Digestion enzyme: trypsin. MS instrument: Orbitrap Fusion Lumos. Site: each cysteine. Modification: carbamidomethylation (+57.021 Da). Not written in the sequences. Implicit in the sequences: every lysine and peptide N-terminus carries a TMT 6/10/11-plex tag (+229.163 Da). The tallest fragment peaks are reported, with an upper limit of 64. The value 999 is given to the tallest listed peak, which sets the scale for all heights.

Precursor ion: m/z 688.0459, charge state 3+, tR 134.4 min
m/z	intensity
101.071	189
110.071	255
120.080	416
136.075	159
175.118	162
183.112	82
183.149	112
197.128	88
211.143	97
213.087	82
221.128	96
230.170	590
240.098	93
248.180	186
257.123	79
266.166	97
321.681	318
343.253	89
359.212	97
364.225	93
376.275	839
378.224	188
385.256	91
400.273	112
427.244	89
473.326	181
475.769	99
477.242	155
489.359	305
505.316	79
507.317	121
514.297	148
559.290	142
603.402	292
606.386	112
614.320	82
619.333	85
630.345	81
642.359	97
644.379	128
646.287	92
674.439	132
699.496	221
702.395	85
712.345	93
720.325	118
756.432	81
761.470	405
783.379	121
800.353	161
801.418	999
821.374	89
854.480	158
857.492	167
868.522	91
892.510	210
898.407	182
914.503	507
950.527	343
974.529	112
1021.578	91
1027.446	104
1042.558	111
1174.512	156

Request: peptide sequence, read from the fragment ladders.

The precursor sits at m/z 688.0459 with charge 3+, so the neutral mass is 2061.116 Da.

Beginning at water plus a proton (19.018), read the y ions from the C-terminus:
y1 376.275: +357.257 = K(+229.16)
y2 489.359: +113.084 = L/I
y3 603.402: +114.043 = N
y4 674.439: +71.037 = A
y5 761.470: +87.031 = S
y6 892.510: +131.040 = M
Intact peptide (MH+) less the final y ion: 1169.61 = a gap of unknown composition

The b series is read from the N-terminus and starts from a proton (1.007):
b1 359.212: +358.205 = E with the terminal +229.16
b3 559.290: +200.078 = a gap, perhaps A + E
b5 801.418: +242.128 = a gap, perhaps E + L/I
b6 914.503: +113.085 = L/I
b7 1042.558: +128.055 = Q

The complement of y 892.510 lies 128.06 from b 1042.558: Q

Sequence with mass gaps: E[200.078 Da][242.128 Da]LQQMSANLK. Read L as L or I.

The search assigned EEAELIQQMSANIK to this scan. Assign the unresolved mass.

200.078 = EA (calculated 200.080)
242.128 = EL (calculated 242.127)
Whole peptide: calculated 2061.118 Da, measured 2061.116.

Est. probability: 99%
Fragment ions: immonium Q at 101.071, cleaved tag at 230.170, b1 at 359.212, y1 at 376.275, y2 at 489.359, b3 at 559.290, y3 at 603.402, y4 at 674.439, y5 at 761.470, b5 at 801.418, y6 at 892.510, b6 at 914.503, b7 at 1042.558